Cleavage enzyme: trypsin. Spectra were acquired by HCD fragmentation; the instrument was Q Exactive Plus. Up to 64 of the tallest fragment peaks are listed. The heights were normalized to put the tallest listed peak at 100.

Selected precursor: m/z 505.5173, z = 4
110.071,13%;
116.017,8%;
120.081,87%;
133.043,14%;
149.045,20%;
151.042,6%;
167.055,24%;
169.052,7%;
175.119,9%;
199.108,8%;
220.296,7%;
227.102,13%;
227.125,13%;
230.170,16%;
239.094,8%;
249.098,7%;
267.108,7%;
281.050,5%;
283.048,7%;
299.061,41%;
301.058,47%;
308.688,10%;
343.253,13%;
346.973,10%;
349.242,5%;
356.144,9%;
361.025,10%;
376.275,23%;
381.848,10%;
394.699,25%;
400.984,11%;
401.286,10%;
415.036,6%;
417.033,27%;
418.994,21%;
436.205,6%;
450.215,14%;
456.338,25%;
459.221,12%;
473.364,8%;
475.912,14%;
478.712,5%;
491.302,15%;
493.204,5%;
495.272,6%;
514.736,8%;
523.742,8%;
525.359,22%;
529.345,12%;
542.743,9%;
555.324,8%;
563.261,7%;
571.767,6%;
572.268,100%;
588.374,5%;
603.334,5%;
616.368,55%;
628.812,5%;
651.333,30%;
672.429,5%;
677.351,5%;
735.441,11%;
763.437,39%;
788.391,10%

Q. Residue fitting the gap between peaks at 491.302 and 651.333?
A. The gap equals 160.031 and corresponds to cysteine (C) with carbamidomethylation, which has a residue mass of 160.031.

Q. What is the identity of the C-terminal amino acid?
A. K, lysine.

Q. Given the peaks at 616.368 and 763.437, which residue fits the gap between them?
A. The gap comes to 147.069. The residue that fits is phenylalanine (F), residue mass 147.068.

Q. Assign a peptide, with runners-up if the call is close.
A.
* [+229.1629]-LLC[+57.0215]FLPEEHC[+57.0215]DK[+229.1629] 0.99

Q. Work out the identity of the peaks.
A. 110.071 imm H | 120.081 imm F | 133.043 imm C(cam) | 199.108 internal PE-CO | 227.102 internal PE | 230.170 tag ion | 249.098 internal EH-H2O | 267.108 internal EH | 343.253 b1 | 356.144 internal PEE | 376.275 y1 | 381.848 y7(3+) | 394.699 y4(2+) | 450.215 y5-H2O(2+) | 456.338 b2 | 459.221 y5(2+) | 491.302 y2 | 493.204 internal PEEH | 514.736 y6-H2O(2+) | 523.742 y6(2+) | 563.261 y7-H2O(2+) | 572.268 y7(2+) | 588.374 a3 | 616.368 b3 | 628.812 y8(2+) | 651.333 y3 | 735.441 a4 | 763.437 b4 | 788.391 y4

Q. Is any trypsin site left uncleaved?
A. Count: 0.